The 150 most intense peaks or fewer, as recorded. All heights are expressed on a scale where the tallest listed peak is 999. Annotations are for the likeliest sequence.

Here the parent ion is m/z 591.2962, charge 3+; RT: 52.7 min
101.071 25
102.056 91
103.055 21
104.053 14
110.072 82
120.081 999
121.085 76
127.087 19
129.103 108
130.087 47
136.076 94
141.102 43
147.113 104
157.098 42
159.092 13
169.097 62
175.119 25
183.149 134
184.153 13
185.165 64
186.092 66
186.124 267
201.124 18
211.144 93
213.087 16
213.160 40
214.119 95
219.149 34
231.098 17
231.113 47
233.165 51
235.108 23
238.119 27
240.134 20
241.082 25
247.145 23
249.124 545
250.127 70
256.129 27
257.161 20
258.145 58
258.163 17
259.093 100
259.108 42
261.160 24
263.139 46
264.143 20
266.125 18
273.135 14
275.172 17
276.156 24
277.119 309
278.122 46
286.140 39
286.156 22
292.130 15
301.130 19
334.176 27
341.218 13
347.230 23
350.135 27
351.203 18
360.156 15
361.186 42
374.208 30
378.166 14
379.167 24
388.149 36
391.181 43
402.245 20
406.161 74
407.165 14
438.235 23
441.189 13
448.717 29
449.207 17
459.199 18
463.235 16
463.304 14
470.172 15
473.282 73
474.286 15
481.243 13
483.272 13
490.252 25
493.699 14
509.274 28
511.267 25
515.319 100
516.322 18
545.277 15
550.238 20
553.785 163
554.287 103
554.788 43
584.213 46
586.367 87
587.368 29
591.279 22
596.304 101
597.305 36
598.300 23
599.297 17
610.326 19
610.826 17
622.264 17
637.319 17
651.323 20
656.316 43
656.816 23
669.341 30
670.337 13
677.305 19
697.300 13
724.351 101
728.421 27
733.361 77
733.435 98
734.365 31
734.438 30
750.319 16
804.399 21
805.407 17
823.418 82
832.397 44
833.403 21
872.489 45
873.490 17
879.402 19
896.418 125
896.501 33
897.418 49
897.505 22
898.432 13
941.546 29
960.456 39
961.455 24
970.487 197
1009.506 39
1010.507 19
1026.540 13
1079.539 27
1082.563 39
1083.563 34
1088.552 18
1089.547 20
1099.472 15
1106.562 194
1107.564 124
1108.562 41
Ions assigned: immonium F at 120.081; a2 at 249.124; b2 at 277.119; y9 at 1106.562; y9++ at 553.785; internal-LP-CO at 183.149; y7 at 896.418; y9 M+1 at 1107.564; y1-H2O at 129.103; y1 at 147.113; y9++ M+1 at 554.287; y5 at 596.304; internal-EE at 259.093; immonium Y at 136.076; internal-LP at 211.144; immonium E at 102.056; immonium H at 110.072; y6 at 733.361; immonium F M+1 at 121.085; b3 at 406.161; a2 M+1 at 250.127; y2-NH3 at 258.145; internal-FL-CO at 233.165; y7 M+1 at 897.418; y1-NH3 at 130.087; b2 M+1 at 278.122; y9++ M+2 at 554.788; b2-H2O at 259.108; y9 M+2 at 1108.562; y8 at 1009.506; y5 M+1 at 597.305; b3-H2O at 388.149; y6 M+1 at 734.365; internal-PIY at 374.208; y7++ at 448.717; y4 at 509.274; internal-EE-H2O at 241.082; internal-PIYH at 511.267; immonium Q at 101.071; internal-FL at 261.160; internal-PIYHS at 598.300; internal-AY at 235.108; y3 at 438.235; y13-NH3++ at 804.399; y2-H2O at 257.161; y9-H2O M+1 at 1089.547; y7-NH3 at 879.402; y10++ at 610.326; y8 M+1 at 1010.507; internal-YH at 301.130; internal-YHSA at 459.199; y9-H2O at 1088.552; internal-EE-CO at 231.098; y2 at 275.172; y10++ M+1 at 610.826; y9-NH3++ at 545.277; internal-YQ at 292.130; internal-YH-CO at 273.135; b3 M+1 at 407.165; a3 at 378.166; internal-LP-CO M+1 at 184.153
Peptide call: FEEFLPIYHSAYQK
Conf.: 0.99
Modifications: none
Formula: C86H118N18O23
Calculated monoisotopic mass: 1770.8617 Da
Matched intensity: 60%
Bond coverage: 12 of 13
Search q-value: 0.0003
Neutral mass: 1770.867 Da
Cleavage: one end was not made by the enzyme
Residues whose order the peaks leave open: F1-E2

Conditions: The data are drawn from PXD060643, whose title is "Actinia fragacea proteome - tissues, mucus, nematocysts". The sample analysed here came from Actinia fragacea. Digestion of the proteins employed trypsin. Instrument used: Q Exactive HF. Fragmentation used: HCD.